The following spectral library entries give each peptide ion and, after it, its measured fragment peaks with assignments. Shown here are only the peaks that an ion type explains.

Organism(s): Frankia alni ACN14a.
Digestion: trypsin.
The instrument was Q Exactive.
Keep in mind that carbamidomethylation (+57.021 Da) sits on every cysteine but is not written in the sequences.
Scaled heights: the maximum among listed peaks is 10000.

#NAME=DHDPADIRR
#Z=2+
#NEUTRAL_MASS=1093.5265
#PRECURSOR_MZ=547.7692
pic 86.097 / 682 [L/I immonium]
pic 110.072 / 2024 [H immonium]
pic 175.119 / 4275 [y1]
pic 225.098 / 362 [a2]
pic 253.093 / 4873 [b2]
pic 350.111 / 854 [b3-H2O]
pic 364.214 / 10000 [y6²⁺]
pic 368.121 / 3606 [b3]
pic 444.305 / 1105 [y3]
pic 490.256 / 3464 [y8²⁺]
pic 538.762 / 460 [prec-H2O²⁺]
pic 539.263 / 931 [prec-NH3²⁺]
pic 553.306 / 773 [internal PADIR]
pic 709.406 / 446 [y6-H2O]
pic 727.422 / 3279 [y6]
//
Confidence in the match: 98%

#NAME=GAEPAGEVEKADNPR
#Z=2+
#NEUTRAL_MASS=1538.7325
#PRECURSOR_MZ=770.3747
pic 129.066 / 1570 [b2]
pic 141.102 / 489 [internal PA-CO]
pic 169.097 / 734 [internal PA]
pic 175.119 / 555 [y1]
pic 209.092 / 156 [internal EP-H2O]
pic 226.118 / 566 [internal PAG]
pic 227.102 / 668 [internal EP]
pic 258.109 / 953 [b3]
pic 272.171 / 996 [y2]
pic 327.166 / 191 [a4]
pic 337.150 / 235 [b4-H2O]
pic 355.160 / 1342 [b4]
pic 369.187 / 153 [y3-NH3]
pic 386.214 / 2576 [y3]
pic 454.228 / 575 [internal PAGEV]
pic 501.239 / 577 [y4]
pic 557.776 / 985 [y10²⁺]
pic 572.279 / 1281 [y5]
pic 593.294 / 789 [y11²⁺]
pic 612.260 / 460 [b7]
pic 632.815 / 565 [y12-H2O²⁺]
pic 641.823 / 10000 [y12²⁺]
pic 697.338 / 1355 [y13-H2O²⁺]
pic 700.374 / 1417 [y6]
pic 706.343 / 624 [y13²⁺]
pic 761.364 / 405 [prec-H2O²⁺]
pic 811.399 / 139 [y7-H2O]
pic 829.418 / 2113 [y7]
pic 928.481 / 1931 [y8]
pic 1057.530 / 570 [y9]
pic 1114.547 / 1887 [y10]
pic 1154.524 / 469 [b12]
pic 1185.587 / 927 [y11]
pic 1282.637 / 2279 [y12]
//
Confidence in the match: 99%